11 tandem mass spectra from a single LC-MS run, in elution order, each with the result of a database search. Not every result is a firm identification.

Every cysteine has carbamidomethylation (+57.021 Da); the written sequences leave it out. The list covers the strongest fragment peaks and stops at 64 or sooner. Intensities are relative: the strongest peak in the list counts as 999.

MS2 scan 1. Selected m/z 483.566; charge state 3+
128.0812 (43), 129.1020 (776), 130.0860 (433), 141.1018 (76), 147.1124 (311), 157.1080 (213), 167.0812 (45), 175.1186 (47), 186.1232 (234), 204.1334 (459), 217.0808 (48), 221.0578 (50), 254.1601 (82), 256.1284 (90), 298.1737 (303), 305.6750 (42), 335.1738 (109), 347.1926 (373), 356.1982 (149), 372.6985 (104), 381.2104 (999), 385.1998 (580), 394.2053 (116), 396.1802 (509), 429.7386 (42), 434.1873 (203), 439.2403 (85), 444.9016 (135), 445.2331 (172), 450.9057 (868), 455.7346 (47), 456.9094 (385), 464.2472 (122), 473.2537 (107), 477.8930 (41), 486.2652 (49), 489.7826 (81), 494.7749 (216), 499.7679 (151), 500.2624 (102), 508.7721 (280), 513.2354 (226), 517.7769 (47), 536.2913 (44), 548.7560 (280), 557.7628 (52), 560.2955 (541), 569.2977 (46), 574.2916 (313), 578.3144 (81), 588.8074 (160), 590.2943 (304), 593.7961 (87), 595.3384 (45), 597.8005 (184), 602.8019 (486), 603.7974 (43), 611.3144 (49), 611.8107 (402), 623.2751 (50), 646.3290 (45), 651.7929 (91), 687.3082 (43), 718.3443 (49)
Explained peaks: {"y1": 147.1124, "y2": 204.1334, "y3": 335.1738, "y6": 590.2943, "b2": 254.1601, "b5": 439.2403, "b6": 595.3384, "b6 2+": 298.1737, "b11 2+": 557.7628, "b12 2+": 623.2751, "b13 2+": 651.7929, "y1-H2O": 129.1020, "y1-NH3": 130.0860, "y2-H2O": 186.1232, "y13-H3PO4 2+": 597.8005, "b6-NH3": 578.3144, "b8-H3PO4 2+": 381.2104, "b9-H3PO4 2+": 429.7386, "b10-H3PO4 2+": 473.2537, "b10-H2O 2+": 513.2354, "b11-H3PO4 2+": 508.7721, "b11-H2O 2+": 548.7560, "b12-H3PO4 2+": 574.2916, "b13-H3PO4 2+": 602.8019, "precursor-H3PO4 3+": 450.9057, "precursor-NH3 3+": 477.8930, "int. PSA": 256.1284, "int. PAGGRP": 536.2913}
Possible peptides: {"RPAGGRPS[+79.9663]PSAMGK": 0.99}
Chemical formula: C56H98N21O20PS | Calculated monoisotopic mass: 1447.6755 Da | Neutral mass: 1447.676 Da

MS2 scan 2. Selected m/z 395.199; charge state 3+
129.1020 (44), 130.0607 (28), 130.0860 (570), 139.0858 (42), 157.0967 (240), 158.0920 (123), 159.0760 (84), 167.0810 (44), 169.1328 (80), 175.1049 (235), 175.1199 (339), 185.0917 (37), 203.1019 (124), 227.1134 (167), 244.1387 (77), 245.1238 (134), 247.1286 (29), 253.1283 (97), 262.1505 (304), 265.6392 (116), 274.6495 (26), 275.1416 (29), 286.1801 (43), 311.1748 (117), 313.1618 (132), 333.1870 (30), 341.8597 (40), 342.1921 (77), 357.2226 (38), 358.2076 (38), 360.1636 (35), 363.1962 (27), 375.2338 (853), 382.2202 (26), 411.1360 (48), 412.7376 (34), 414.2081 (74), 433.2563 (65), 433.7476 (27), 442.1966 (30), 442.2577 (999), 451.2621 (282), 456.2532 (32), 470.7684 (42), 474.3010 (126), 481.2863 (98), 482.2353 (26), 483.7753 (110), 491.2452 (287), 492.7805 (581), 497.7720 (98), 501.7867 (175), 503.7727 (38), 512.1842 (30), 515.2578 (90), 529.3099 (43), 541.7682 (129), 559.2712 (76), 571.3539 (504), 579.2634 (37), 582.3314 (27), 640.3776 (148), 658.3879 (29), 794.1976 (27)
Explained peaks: {"y1": 175.1199, "y2": 262.1505, "y3": 375.2338, "y4": 474.3010, "y5": 571.3539, "y5 2+": 286.1801, "y8 2+": 491.2452, "y9 2+": 541.7682, "b2": 203.1019, "y1-NH3": 158.0920, "y2-H2O": 244.1387, "y2-NH3": 245.1238, "y3-H2O": 357.2226, "y3-NH3": 358.2076, "y6-H3PO4": 640.3776, "y8-H3PO4 2+": 442.2577, "y8-H2O 2+": 482.2353, "y9-H3PO4 2+": 492.7805, "b2-H2O": 185.0917, "b5-H3PO4": 515.2578, "b8-H3PO4 2+": 412.7376, "b9-H3PO4 2+": 456.2532, "a2": 175.1049, "int. SRS[+79.9663]": 411.1360, "int. TSRS[+79.9663]": 512.1842}
Possible peptides: {"TTSRS[+79.9663]PVLSR": 0.60, "TTS[+79.9663]RSPVLSR": 0.35}
The fragments leave the site open.
Neutral mass: 1182.575 Da

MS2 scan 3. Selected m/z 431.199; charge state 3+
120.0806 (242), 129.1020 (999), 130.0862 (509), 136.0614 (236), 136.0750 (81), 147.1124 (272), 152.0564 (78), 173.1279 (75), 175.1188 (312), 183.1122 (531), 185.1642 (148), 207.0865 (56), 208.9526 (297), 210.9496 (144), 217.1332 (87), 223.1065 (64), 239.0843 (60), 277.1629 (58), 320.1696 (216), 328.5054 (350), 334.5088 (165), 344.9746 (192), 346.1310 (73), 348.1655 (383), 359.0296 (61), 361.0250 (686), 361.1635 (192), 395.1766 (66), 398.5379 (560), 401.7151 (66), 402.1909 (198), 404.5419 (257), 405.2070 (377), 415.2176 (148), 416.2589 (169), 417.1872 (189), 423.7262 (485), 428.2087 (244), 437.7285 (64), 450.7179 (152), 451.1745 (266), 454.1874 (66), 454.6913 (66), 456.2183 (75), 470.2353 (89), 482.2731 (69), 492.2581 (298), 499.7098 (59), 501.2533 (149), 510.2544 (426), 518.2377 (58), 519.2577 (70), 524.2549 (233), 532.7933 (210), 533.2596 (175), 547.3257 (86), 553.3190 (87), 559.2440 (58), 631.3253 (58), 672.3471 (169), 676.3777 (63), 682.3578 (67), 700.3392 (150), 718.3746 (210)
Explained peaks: {"y1": 147.1124, "y4": 547.3257, "y5": 676.3777, "y8 3+": 361.1635, "b3": 348.1655, "b7 2+": 451.1745, "b8 2+": 499.7098, "y1-H2O": 129.1020, "y1-NH3": 130.0862, "y7-H3PO4 2+": 423.7262, "y8-H3PO4 2+": 492.2581, "b4-H3PO4": 417.1872, "b5-H3PO4": 518.2377, "b7-H3PO4 2+": 402.1909, "b8-H3PO4 2+": 450.7179, "b9-H3PO4 2+": 524.2549, "a2": 183.1122, "a3": 320.1696, "precursor-H3PO4 3+": 398.5379, "Imm-F": 120.0806}
Possible peptides: {"[-17.0265]-QVHS[+79.9663]TERPFK": 0.85, "[-17.0265]-QVHST[+79.9663]ERPFK": 0.15}
The fragments leave the site open.
Chemical formula: C54H83N16O19P | Calculated monoisotopic mass: 1290.5758 Da | Neutral mass: 1290.575 Da

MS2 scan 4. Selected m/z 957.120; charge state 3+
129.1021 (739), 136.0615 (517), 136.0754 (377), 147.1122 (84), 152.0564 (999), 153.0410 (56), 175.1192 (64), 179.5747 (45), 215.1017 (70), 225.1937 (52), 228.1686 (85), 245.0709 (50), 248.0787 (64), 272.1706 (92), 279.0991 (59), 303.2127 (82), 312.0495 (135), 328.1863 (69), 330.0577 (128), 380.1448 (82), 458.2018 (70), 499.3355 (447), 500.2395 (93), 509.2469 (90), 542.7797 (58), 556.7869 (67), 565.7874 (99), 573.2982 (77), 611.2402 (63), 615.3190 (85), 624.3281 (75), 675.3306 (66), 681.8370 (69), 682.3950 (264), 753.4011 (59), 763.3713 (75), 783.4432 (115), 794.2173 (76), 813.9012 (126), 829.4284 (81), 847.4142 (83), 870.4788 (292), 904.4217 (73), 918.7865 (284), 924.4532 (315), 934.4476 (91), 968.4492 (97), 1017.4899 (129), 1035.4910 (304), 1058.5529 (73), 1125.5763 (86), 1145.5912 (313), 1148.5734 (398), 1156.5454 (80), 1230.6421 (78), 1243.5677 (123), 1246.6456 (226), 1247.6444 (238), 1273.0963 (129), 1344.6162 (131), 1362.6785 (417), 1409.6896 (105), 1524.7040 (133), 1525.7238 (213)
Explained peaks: {"y1": 147.1122, "y2": 303.2127, "y4": 499.3355, "y9": 968.4492, "y11": 1156.5454, "y12": 1243.5677, "y13": 1344.6162, "b2": 228.1686, "b9": 847.4142, "b10": 934.4476, "b11": 1035.4910, "b12": 1148.5734, "b13": 1247.6444, "b13 2+": 624.3281, "b14": 1362.6785, "b14 2+": 681.8370, "b15": 1525.7238, "b15 2+": 763.3713, "b16 2+": 813.9012, "y1-H2O": 129.1021, "y7-H3PO4": 682.3950, "y8-H3PO4": 783.4432, "y9-H3PO4": 870.4788, "y11-H3PO4": 1058.5529, "y12-H3PO4": 1145.5912, "y12-H3PO4 2+": 573.2982, "y13-H3PO4": 1246.6456, "y14-H3PO4": 1409.6896, "y15-H3PO4": 1524.7040, "b11-H2O": 1017.4899, "b11-H2O 2+": 509.2469, "b12-H2O 2+": 565.7874, "b13-H2O 2+": 615.3190, "precursor-H3PO4 3+": 924.4532, "int. VD": 215.1017, "int. DY": 279.0991, "int. LVD": 328.1863, "int. DYT": 380.1448, "Imm-Y": 136.0754}
Possible peptides: {"KVTGTEGSSSTLVDYTSTSSTGGS[+79.9663]PVRK": 0.99}
Chemical formula: C115H194N33O50P | Calculated monoisotopic mass: 2868.3390 Da | Neutral mass: 2868.338 Da

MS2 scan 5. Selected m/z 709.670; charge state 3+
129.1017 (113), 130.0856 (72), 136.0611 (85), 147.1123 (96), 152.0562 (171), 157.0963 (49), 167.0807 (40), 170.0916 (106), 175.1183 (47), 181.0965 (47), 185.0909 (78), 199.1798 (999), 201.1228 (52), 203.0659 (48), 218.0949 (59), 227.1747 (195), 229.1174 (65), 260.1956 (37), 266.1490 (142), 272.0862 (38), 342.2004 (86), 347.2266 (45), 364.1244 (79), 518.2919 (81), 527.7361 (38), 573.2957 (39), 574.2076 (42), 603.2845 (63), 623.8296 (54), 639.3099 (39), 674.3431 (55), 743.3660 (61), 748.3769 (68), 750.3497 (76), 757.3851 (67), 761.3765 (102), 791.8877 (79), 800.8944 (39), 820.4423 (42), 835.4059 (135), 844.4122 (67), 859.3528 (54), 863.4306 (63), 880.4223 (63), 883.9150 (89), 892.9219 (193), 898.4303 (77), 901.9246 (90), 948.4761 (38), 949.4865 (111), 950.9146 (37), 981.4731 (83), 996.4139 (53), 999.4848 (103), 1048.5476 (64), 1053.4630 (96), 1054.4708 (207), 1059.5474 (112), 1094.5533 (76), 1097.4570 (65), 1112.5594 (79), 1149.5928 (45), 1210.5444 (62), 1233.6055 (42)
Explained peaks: {"y1": 147.1123, "y2": 260.1956, "y3": 347.2266, "y5": 518.2919, "y8": 859.3528, "y9": 996.4139, "y10": 1097.4570, "y11": 1210.5444, "y19 2+": 950.9146, "b2": 227.1747, "b3": 342.2004, "y1-H2O": 129.1017, "y1-NH3": 130.0856, "y7-H3PO4": 674.3431, "y8-H3PO4": 761.3765, "y9-H3PO4": 898.4303, "y10-H3PO4": 999.4848, "y11-H3PO4": 1112.5594, "y16-H3PO4 2+": 757.3851, "y17-H3PO4 2+": 800.8944, "y18-H3PO4 2+": 844.4122, "y19-H3PO4 2+": 901.9246, "a2": 199.1798, "int. SL": 201.1228, "int. DS": 203.0659, "int. ID": 229.1174}
Possible peptides: {"LIDSSGSASVLTHSS[+79.9663]SGNSLK": 0.45, "LIDSSGSASVLTHSSS[+79.9663]GNSLK": 0.45, "LIDSSGSASVLTHS[+79.9663]SSGNSLK": 0.10}
The fragments leave the site open.
Neutral mass: 2125.988 Da

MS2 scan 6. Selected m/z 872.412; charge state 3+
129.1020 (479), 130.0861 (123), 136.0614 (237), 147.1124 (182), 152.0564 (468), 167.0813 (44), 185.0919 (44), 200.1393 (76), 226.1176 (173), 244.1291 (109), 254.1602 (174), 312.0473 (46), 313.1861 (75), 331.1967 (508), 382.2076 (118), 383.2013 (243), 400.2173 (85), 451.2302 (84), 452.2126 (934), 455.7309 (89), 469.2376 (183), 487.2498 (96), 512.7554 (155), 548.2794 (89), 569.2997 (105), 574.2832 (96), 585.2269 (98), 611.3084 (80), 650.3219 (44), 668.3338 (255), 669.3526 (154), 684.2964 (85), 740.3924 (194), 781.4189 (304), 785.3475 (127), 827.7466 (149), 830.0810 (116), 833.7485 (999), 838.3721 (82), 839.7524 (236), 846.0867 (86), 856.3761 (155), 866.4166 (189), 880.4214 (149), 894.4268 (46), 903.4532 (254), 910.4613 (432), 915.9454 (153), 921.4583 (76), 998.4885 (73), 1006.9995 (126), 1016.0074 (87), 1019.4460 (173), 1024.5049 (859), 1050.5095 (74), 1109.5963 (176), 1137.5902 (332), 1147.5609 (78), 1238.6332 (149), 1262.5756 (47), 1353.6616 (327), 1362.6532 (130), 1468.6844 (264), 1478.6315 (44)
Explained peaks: {"y1": 147.1124, "y3": 331.1967, "y5": 585.2269, "y6": 684.2964, "y7": 785.3475, "y8": 856.3761, "y9": 1019.4460, "y11": 1262.5756, "y13": 1478.6315, "b2": 254.1602, "b3": 383.2013, "b6": 668.3338, "b7": 781.4189, "b8": 910.4613, "b8 2+": 455.7309, "b9": 1024.5049, "b9 2+": 512.7554, "b10": 1137.5902, "b10 2+": 569.2997, "b11": 1238.6332, "b12": 1353.6616, "b13": 1468.6844, "b15 2+": 880.4214, "b16 2+": 915.9454, "b18 2+": 1016.0074, "y1-H2O": 129.1020, "y1-NH3": 130.0861, "y3-H2O": 313.1861, "y4-H3PO4": 400.2173, "y5-H3PO4": 487.2498, "y5-H3PO4 2+": 244.1291, "y8-H2O": 838.3721, "y9-H3PO4": 921.4583, "b6-H2O": 650.3219, "b7-H2O 2+": 382.2076, "b11-NH3 2+": 611.3084, "b18-H2O 2+": 1006.9995, "b19-H2O 2+": 1050.5095, "a10": 1109.5963, "precursor-H3PO4 3+": 839.7524, "precursor-H2O 3+": 866.4166, "int. PS-H2O": 167.0813, "int. PS": 185.0919}
Possible peptides: {"RPEPSTLENITDDKYATVSS[+79.9663]PSK": 0.85, "RPEPSTLENITDDKYATVS[+79.9663]SPSK": 0.10}
The fragments leave the site open.
Chemical formula: C108H176N29O44P | Calculated monoisotopic mass: 2614.2164 Da | Neutral mass: 2614.214 Da

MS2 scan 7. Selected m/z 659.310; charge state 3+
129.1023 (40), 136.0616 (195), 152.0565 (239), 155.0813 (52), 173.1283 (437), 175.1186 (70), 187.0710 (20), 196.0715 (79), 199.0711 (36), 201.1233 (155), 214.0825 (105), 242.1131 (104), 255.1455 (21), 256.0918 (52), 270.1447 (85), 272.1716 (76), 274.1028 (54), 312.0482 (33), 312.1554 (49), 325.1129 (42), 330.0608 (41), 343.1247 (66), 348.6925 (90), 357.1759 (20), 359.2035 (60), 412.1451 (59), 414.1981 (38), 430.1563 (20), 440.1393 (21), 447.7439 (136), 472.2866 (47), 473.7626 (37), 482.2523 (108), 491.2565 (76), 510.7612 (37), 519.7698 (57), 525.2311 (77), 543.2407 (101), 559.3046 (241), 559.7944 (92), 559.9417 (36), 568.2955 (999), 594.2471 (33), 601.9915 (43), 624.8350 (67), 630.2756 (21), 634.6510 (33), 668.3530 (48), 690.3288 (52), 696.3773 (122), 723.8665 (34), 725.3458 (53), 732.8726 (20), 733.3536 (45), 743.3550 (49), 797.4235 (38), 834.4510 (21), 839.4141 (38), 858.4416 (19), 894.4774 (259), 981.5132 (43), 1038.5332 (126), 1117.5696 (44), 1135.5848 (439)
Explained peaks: {"y1": 175.1186, "y2": 272.1716, "y3": 359.2035, "y4": 472.2866, "y6": 696.3773, "y6 2+": 348.6925, "y7": 797.4235, "y8": 894.4774, "y8 2+": 447.7439, "y9": 981.5132, "y9 2+": 491.2565, "y10": 1038.5332, "y10 2+": 519.7698, "y11": 1135.5848, "y11 2+": 568.2955, "y12 2+": 624.8350, "y13 2+": 668.3530, "y14 2+": 732.8726, "b2": 201.1233, "y2-NH3": 255.1455, "y9-H2O 2+": 482.2523, "y10-H2O 2+": 510.7612, "y11-H2O": 1117.5696, "y14-H2O 2+": 723.8665, "y17-H3PO4 2+": 839.4141, "b3-H3PO4": 270.1447, "b4-H3PO4": 357.1759, "b5-H3PO4": 414.1981, "b6-H3PO4": 543.2407, "b7-H3PO4": 630.2756, "b8-H3PO4": 743.3550, "a2": 173.1283, "int. PG": 155.0813, "int. GE": 187.0710, "int. PGS": 242.1131, "int. SGE-H2O": 256.0918, "int. SGE": 274.1028}
Possible peptides: {"SLS[+79.9663]SGESLPGSPTHSLSPR": 0.70, "SLSS[+79.9663]GESLPGSPTHSLSPR": 0.30}
The fragments leave the site open.
Neutral mass: 1974.908 Da

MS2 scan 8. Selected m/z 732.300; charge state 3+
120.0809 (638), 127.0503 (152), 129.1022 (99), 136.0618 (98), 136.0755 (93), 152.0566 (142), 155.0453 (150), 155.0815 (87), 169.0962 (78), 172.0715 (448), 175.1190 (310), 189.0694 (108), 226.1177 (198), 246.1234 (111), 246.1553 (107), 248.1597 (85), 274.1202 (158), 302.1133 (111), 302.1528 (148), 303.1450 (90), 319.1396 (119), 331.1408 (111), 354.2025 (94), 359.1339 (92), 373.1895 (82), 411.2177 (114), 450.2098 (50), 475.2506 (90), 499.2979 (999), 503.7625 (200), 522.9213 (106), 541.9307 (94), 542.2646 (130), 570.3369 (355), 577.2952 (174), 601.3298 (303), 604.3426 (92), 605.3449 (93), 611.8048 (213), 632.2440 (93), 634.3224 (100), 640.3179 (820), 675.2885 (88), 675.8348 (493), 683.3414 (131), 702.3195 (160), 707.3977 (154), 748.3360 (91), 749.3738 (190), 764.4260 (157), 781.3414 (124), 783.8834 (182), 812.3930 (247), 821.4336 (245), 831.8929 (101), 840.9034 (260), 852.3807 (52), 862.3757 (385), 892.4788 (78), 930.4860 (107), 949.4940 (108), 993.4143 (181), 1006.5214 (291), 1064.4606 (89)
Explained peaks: {"y1": 175.1190, "y2": 246.1553, "y5": 499.2979, "y6": 570.3369, "y7": 707.3977, "y7 2+": 354.2025, "y8": 764.4260, "y9": 821.4336, "y9 2+": 411.2177, "y10": 892.4788, "y11": 949.4940, "y11 2+": 475.2506, "y12": 1006.5214, "y12 2+": 503.7625, "y13 2+": 577.2952, "b2": 172.0715, "b3": 319.1396, "y14-H3PO4 2+": 611.8048, "y15-H3PO4 2+": 640.3179, "y16-H3PO4 2+": 675.8348, "y17-H3PO4 2+": 749.3738, "b2-NH3": 155.0453, "b3-NH3": 302.1133, "b4-NH3": 359.1339, "int. PG": 155.0815, "int. AP": 169.0962, "int. APG": 226.1177, "Imm-F": 120.0809}
Possible peptides: {"GNFGGS[+79.9663]FAGS[+79.9663]FGGAGGHAPGVAR": 0.99}
Chemical formula: C89H129N29O33P2 | Calculated monoisotopic mass: 2193.8783 Da | Neutral mass: 2193.878 Da

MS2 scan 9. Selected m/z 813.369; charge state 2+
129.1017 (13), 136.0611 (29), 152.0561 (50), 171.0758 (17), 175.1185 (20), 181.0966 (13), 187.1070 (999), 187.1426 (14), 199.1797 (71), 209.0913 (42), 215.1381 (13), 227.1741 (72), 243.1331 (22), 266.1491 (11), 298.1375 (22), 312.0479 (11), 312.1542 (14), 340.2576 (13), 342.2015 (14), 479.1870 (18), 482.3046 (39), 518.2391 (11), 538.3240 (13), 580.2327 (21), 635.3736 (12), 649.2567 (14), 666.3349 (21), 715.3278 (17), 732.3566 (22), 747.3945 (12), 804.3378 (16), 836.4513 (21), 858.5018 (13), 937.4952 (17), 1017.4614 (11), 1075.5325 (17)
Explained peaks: {"y2": 187.1070, "b2": 227.1741, "b3": 340.2576, "y3-H2O": 298.1375, "b5-H3PO4": 538.3240, "b6-H3PO4": 635.3736, "b8-H3PO4": 836.4513, "b9-H3PO4": 937.4952, "b9-H2O": 1017.4614, "a2": 199.1797, "int. IE-CO": 215.1381, "int. IE": 243.1331}
Possible peptides: {"LIIES[+79.9663]PSNTSSTEPA": 0.90, "LIIESPS[+79.9663]NTSSTEPA": 0.10}
The fragments leave the site open.
Chemical formula: C65H109N16O30P | Calculated monoisotopic mass: 1624.7233 Da | Neutral mass: 1624.723 Da

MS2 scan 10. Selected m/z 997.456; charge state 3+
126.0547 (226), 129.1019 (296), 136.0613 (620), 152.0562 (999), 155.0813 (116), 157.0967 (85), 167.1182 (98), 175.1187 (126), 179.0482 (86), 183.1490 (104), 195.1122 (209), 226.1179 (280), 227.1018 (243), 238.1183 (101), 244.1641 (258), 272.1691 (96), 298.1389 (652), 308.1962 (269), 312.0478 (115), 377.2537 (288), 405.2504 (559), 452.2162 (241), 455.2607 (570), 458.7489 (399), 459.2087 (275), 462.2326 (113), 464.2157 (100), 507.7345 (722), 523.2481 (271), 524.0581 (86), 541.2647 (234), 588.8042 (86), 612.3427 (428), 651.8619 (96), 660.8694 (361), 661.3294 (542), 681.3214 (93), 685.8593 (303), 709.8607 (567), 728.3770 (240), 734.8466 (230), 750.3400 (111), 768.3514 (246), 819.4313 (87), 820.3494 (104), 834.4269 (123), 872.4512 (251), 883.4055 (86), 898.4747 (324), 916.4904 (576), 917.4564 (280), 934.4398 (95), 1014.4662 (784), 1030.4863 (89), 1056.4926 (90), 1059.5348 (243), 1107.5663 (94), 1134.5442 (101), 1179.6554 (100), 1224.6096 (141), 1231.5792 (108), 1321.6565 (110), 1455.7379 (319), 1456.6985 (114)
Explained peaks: {"y2": 244.1641, "y5": 455.2607, "y8": 820.3494, "y9 2+": 459.2087, "y10": 1014.4662, "y10 2+": 507.7345, "y12": 1224.6096, "y13": 1321.6565, "y13 2+": 661.3294, "y14 2+": 709.8607, "y18 2+": 917.4564, "b6": 541.2647, "y1-H2O": 129.1019, "y9-H3PO4": 819.4313, "y10-H3PO4": 916.4904, "y10-H3PO4 2+": 458.7489, "y13-H3PO4 2+": 612.3427, "y14-H3PO4 2+": 660.8694, "b2-H2O": 155.0813, "b3-H2O": 226.1179, "b5-H2O": 452.2162, "b6-H2O": 523.2481, "int. PP-CO": 167.1182, "int. PP": 195.1122, "int. PE": 227.1018, "int. APE": 298.1389, "int. PPL": 308.1962, "int. PPPL": 405.2504}
Possible peptides: {"ATAPEAPS[+79.9663]PPSADVNSPPPLPPPTS[+79.9663]PGGPK": 0.55, "ATAPEAPSPPS[+79.9663]ADVNSPPPLPPPTS[+79.9663]PGGPK": 0.15, "ATAPEAPSPPSADVNS[+79.9663]PPPLPPPTS[+79.9663]PGGPK": 0.10, "something else": 0.20}
The fragments leave the site open.
Neutral mass: 2989.346 Da

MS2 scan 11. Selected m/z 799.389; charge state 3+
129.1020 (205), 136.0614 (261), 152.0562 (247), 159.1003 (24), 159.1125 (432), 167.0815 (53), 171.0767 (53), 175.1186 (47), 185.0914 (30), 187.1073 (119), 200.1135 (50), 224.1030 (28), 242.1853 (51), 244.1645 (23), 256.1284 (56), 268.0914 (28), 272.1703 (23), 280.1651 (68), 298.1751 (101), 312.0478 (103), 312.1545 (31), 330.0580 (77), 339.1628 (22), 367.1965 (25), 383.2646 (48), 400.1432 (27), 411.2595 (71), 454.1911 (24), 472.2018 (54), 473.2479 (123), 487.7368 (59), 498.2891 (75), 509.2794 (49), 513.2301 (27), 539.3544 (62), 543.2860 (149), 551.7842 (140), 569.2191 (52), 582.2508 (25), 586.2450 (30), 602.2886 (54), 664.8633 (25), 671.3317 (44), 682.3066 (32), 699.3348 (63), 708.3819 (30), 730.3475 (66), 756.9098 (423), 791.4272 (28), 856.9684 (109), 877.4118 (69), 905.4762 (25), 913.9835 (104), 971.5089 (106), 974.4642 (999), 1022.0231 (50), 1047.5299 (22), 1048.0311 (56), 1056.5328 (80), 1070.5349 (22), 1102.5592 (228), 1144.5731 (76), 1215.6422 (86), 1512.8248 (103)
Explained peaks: {"y1": 175.1186, "y5": 473.2479, "y6": 602.2886, "y7": 730.3475, "y8": 877.4118, "y9": 974.4642, "y9 2+": 487.7368, "y10": 1102.5592, "y10 2+": 551.7842, "y11": 1215.6422, "y12 2+": 664.8633, "y13 2+": 708.3819, "y14": 1512.8248, "y14 2+": 756.9098, "y16 2+": 856.9684, "y17 2+": 913.9835, "y18 2+": 971.5089, "y19 2+": 1022.0231, "b2": 187.1073, "y15-H2O 2+": 791.4272, "y17-NH3 2+": 905.4762, "y20-H3PO4 2+": 1056.5328, "b3-H3PO4": 256.1284, "b5-H3PO4": 472.2018, "b6-H3PO4": 586.2450, "b7-H3PO4": 699.3348, "a2": 159.1125, "int. SP-H2O": 167.0815, "int. SP": 185.0914, "int. LK": 242.1853, "int. LSP-H2O": 280.1651, "int. LSP": 298.1751, "int. PSLL": 411.2595, "int. PSLLK": 539.3544}
Possible peptides: {"SVS[+79.9663]TDNLSPSLLKPFQEGPSGR": 0.95}
Chemical formula: C100H163N28O38P | Calculated monoisotopic mass: 2395.1421 Da | Neutral mass: 2395.145 Da

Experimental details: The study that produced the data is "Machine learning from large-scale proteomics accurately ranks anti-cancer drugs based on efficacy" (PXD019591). organism=Homo sapiens. Sample details: material: cancer cell line. Enzymatic digestion was performed using trypsin. Peptides were fragmented with HCD and the spectra were recorded on Q Exactive Plus.